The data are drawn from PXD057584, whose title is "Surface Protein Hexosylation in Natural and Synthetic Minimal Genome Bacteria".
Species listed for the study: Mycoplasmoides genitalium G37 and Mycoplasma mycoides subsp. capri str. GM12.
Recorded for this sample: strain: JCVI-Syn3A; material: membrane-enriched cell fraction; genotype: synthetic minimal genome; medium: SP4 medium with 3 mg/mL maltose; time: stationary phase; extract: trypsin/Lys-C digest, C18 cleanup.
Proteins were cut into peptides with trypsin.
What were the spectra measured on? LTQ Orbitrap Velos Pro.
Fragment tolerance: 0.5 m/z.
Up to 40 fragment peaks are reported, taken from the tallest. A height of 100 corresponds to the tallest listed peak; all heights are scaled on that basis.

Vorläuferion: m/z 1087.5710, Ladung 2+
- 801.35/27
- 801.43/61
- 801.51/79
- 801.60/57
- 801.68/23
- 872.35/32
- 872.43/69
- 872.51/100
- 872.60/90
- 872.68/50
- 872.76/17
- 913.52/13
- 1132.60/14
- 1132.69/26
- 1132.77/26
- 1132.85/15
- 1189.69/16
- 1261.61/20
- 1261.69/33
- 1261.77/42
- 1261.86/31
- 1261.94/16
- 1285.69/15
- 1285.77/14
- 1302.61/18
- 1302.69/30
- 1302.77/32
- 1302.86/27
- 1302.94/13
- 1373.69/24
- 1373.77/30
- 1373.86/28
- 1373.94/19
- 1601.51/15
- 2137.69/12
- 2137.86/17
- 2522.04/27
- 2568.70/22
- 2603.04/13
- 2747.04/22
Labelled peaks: y_7 (801.51), y_8 +A (872.51), y_10 +FI (1132.77), y_11 +E (1261.77), b_8 (913.52), b_10 +EF (1189.69), b_11 +I (1302.77), b_12 +A (1373.77), b_11-NH3 (1285.69)
Rank 1: INDTLDQIEFIAPTSIQQK
Assignment confidence: 90%
Formula: C96H156N24O33
Theoretical neutral mass: 2173.1267 Da
From protein: DEAD/DEAH box helicase family protein (TS59_0518, A0AAE2EJ01)
Observed mass: 2173.127 Da
Order taken from the database: I1-I8, P13-K19